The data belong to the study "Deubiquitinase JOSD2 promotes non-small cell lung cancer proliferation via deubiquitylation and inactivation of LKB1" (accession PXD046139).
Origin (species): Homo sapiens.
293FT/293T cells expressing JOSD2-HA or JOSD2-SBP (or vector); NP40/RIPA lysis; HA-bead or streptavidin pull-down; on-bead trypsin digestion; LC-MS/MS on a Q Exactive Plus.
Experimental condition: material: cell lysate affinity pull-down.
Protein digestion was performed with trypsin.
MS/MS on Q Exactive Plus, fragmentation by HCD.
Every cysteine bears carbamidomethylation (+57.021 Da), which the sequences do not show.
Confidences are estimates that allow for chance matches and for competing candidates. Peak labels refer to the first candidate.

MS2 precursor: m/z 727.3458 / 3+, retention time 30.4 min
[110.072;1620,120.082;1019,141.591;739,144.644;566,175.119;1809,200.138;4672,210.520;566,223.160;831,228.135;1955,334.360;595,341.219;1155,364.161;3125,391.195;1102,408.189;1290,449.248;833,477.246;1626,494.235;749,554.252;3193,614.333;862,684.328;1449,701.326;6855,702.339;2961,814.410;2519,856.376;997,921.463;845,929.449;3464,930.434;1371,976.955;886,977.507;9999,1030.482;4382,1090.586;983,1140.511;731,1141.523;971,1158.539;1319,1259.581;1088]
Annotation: y1 (175.12), y3 (391.20), y4 (554.25), y5 (701.33), y6 (814.41), y7 (929.45), y8 (1030.48), y9 (1158.54), y10 (1259.58), y14++ (856.38), y16++ (976.96), b2 (228.14), b3 (341.22), b8 (921.46), y9-H2O (1140.51), y9-NH3 (1141.52), a2 (200.14), imm H (110.07), imm F (120.08)
Candidate: NLIQHNNSTQTDIFYTDR (strong)
Monoisotopic mass: 2179.0294 Da
Share of listed intensity explained: 59%
Protein: Disks large homolog 5 (DLG5, Q8TDM6)
Residues: 834-851
Measured neutral mass: 2179.016 Da
Residues whose order the peaks leave open: N1-L2, H5-S8, T16-D17